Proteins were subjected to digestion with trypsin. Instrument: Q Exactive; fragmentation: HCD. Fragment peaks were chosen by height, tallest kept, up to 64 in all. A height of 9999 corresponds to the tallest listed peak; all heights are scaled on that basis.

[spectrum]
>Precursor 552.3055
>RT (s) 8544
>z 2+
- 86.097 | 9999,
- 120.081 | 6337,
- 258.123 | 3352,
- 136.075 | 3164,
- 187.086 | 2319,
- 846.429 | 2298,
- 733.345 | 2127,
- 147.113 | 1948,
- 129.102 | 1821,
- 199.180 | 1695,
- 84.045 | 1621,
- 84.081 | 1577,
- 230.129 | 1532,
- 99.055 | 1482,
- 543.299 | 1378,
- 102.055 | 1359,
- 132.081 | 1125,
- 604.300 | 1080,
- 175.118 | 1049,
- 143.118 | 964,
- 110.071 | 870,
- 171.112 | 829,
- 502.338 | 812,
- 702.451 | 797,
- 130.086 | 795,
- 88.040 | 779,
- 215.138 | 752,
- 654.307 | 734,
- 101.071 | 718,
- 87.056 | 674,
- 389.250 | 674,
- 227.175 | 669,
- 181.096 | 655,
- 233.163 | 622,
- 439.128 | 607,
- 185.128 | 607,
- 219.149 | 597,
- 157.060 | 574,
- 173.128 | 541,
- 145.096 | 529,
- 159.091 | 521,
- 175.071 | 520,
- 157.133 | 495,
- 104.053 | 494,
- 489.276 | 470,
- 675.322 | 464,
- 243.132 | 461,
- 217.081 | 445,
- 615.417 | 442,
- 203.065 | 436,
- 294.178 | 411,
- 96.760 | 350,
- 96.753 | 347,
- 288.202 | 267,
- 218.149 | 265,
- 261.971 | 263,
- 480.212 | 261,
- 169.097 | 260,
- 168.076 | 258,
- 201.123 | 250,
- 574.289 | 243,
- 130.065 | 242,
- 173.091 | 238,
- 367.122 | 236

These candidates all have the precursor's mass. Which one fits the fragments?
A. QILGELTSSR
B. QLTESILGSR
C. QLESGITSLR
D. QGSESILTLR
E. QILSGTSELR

Option D: QGSESILTLR.

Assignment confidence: 99%
What each peak is:
  86.097 immonium L/I
  84.045 immonium E-H2O
  543.299 parent-H2O²⁺
  102.055 immonium E
  175.118 y1
  502.338 y4
  702.451 y6
  101.071 a1
  389.250 y3
  615.417 y5
  288.202 y2
  168.076 b2-H2O